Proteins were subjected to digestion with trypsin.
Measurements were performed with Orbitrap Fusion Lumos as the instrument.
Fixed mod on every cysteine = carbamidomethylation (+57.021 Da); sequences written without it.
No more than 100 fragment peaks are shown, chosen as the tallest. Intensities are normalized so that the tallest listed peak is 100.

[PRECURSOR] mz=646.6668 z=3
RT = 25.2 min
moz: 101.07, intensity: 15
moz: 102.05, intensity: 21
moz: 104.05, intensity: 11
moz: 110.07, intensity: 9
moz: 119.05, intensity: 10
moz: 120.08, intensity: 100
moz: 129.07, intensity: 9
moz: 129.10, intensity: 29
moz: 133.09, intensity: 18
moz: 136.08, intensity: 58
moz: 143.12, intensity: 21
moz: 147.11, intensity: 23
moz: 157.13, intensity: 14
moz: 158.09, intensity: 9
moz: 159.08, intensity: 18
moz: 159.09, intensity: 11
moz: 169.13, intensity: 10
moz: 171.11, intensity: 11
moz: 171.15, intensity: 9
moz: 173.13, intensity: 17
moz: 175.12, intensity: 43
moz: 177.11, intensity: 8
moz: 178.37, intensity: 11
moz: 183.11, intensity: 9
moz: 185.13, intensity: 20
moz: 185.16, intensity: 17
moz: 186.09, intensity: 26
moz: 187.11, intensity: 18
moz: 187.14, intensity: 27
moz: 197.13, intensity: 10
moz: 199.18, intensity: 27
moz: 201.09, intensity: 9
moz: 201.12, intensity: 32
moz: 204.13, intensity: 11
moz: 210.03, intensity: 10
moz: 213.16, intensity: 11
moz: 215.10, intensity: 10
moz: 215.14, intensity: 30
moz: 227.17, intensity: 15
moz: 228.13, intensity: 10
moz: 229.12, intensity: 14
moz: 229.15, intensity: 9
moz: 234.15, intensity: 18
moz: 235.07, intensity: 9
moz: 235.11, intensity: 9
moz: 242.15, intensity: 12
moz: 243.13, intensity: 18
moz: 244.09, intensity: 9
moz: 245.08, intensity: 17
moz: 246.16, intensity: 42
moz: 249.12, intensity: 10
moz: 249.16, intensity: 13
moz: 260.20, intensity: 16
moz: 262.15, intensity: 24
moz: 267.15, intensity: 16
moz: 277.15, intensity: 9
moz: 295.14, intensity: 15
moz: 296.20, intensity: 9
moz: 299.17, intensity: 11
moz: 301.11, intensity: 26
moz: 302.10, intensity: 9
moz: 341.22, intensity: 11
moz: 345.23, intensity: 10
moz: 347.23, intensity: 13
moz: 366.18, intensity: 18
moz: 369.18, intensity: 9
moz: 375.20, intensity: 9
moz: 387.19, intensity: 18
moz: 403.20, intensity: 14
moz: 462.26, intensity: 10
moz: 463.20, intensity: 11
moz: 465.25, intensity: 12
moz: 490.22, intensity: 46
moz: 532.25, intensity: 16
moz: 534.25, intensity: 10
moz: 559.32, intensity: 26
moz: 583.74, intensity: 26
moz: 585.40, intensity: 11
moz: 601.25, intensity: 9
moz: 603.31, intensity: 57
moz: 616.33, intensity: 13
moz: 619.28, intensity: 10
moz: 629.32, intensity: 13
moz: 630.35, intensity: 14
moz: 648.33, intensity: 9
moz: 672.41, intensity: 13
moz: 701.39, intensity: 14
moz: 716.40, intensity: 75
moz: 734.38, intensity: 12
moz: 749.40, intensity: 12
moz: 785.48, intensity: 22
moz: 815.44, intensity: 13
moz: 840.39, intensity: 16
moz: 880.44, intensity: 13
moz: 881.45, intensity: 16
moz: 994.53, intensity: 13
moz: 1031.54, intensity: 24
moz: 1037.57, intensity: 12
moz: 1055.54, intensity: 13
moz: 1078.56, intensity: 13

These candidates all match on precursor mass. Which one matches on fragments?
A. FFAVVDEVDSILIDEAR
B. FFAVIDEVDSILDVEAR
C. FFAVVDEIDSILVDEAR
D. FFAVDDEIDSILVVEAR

Candidate A, FFAVVDEVDSILIDEAR. b and y ion matches: 10 for A, 6 for B, 7 for C and 6 for D.

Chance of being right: 99%
Annotation: 175.12 (y1) | 246.16 (y2) | 375.20 (y3) | 490.22 (y4) | 603.31 (y5) | 716.40 (y6) | 1031.54 (y9) | 295.14 (b2) | 366.18 (b3) | 465.25 (b4) | 158.09 (y1-NH3) | 267.15 (a2) | 102.05 (imm(E)) | 120.08 (imm(F))